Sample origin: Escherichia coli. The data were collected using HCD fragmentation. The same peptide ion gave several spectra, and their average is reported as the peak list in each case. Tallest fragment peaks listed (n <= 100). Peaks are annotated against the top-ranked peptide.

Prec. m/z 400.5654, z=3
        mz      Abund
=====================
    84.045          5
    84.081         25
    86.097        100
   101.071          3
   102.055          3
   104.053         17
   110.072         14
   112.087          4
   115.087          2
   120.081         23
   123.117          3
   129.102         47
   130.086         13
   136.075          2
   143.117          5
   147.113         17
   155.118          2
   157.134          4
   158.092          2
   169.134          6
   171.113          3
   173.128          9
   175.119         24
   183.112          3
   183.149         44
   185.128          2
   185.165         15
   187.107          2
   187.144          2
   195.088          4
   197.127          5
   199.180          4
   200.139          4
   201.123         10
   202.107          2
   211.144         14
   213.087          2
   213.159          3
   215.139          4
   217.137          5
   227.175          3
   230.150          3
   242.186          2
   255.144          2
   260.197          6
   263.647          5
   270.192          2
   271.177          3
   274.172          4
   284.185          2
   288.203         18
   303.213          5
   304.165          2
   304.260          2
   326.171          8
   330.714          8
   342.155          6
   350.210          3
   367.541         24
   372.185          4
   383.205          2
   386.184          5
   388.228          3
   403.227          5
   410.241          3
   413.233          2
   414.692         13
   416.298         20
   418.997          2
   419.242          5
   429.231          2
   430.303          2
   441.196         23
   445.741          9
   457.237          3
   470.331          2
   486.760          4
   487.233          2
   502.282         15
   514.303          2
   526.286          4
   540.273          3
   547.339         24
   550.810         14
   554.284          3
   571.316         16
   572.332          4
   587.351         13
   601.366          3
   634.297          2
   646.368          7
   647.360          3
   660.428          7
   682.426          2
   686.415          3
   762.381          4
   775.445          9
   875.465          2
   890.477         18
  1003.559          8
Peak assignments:
* 147.11 = y1
* 303.21 = y2
* 416.30 = y3
* 547.34 = y4
* 274.17 = y4++
* 660.43 = y5
* 330.71 = y5++
* 775.45 = y6
* 388.23 = y6++
* 890.48 = y7
* 445.74 = y7++
* 1003.56 = y8
* 502.28 = y8++
* 550.81 = y9++
* 367.54 = y9+++
* 197.13 = b2
* 129.10 = y1-H2O
* 130.09 = y1-NH3
* 200.14 = y3-NH3++
* 169.13 = a2
* 326.17 = int(PLD)
* 441.20 = int(PLDD)
* 554.28 = int(PLDDI)
* 84.08 = imm(K-NH3)
* 86.10 = imm(L/I)
* 104.05 = imm(M)
* 112.09 = imm(R-NH3)
Possible sequences:
1. VPLDDIMLRK [99%]
Mods: none
Calculated monoisotopic mass: 1198.6744 Da
Share of listed intensity explained: 52%
Cleavages seen: 9 of 9
Protein's organism: Escherichia coli
Stretches of unproven order: none